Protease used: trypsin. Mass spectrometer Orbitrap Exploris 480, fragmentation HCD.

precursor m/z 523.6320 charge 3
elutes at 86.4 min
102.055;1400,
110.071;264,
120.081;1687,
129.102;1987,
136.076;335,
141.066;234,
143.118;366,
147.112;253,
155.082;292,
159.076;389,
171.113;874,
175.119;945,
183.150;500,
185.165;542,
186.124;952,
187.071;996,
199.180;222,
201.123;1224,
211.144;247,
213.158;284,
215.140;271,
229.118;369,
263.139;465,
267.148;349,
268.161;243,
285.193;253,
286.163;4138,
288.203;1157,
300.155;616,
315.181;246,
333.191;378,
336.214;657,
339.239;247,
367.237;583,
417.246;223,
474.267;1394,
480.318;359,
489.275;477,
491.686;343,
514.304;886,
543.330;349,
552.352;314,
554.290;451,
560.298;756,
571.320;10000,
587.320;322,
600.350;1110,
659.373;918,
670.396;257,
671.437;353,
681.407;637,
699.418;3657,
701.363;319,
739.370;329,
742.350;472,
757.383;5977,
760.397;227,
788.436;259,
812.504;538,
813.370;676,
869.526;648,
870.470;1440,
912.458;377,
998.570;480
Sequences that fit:
  GKFPIGVIGEPGELR | almost certain
Formula: C72H117N19O20 | Calculated monoisotopic mass: 1567.8722 Da | Mass error: +1.2 ppm | Explained intensity: 76% | Neutral mass: 1567.874 Da | Residues whose order the peaks leave open: G1-K2, P4-I5
Peak labels: 175.119 y1, 288.203 y2, 417.246 y3, 474.267 y4, 571.320 y5, 286.163 y5++, 757.383 y7, 870.470 y8, 186.124 b2, 333.191 b3, 543.330 b5, 600.350 b6, 699.418 b7, 812.504 b8, 869.526 b9, 998.570 b10, 554.290 y5-NH3, 739.370 y7-H2O, 315.181 b3-H2O, 681.407 b7-H2O, 143.118 internal IG-CO, 155.082 internal PG, 159.076 internal GE-CO, 171.113 internal IG, 183.150 internal PI-CO, 185.165 internal VI-CO, 187.071 internal GE, 211.144 internal PI, 213.158 internal VI, 300.155 internal IGE, 367.237 internal PIGV, 480.318 internal PIGVI, 102.055 immonium E, 120.081 immonium F